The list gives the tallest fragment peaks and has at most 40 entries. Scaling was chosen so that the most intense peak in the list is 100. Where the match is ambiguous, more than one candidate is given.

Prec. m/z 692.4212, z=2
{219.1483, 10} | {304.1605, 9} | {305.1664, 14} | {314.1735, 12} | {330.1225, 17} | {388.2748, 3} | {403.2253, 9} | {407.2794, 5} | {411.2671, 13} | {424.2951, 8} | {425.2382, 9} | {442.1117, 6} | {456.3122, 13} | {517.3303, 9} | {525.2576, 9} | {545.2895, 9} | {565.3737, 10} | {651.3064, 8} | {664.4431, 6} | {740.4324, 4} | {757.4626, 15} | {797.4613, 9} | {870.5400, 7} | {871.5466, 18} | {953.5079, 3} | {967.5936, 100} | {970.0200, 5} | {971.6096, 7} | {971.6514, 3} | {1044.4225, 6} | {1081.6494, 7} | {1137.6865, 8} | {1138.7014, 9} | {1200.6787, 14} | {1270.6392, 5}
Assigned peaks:
403.2253 y3+
757.4626 y6+
870.5400 y7+
967.5936 y8+
1137.6865 y10+
304.1605 b3+
740.4324 y6-NH3+
219.1483 a2+
Candidates, best first:
1. VFGLPLQLLVER	99%
PTMs: none
Elemental formula: C66H110N16O16
Calculated mass: 1382.8286 Da
Mass error: -0.5 ppm
Share of listed intensity explained: 41%
Organism: Mus musculus
Measured neutral mass: 1382.828 Da
Residues the ladder does not order: V1-F2, Q7-L9, V10-R12

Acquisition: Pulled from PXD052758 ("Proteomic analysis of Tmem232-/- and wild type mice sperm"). Organism(s): Mus musculus. Sample details: material: sperm from caudal epididymis; time: 8 weeks old; multiplexed genotypes: Tmem232 knockout and wild type. Protease used: trypsin. Instrument: timsTOF Pro. Charge deconvolution was applied to those fragments whose charge was readable.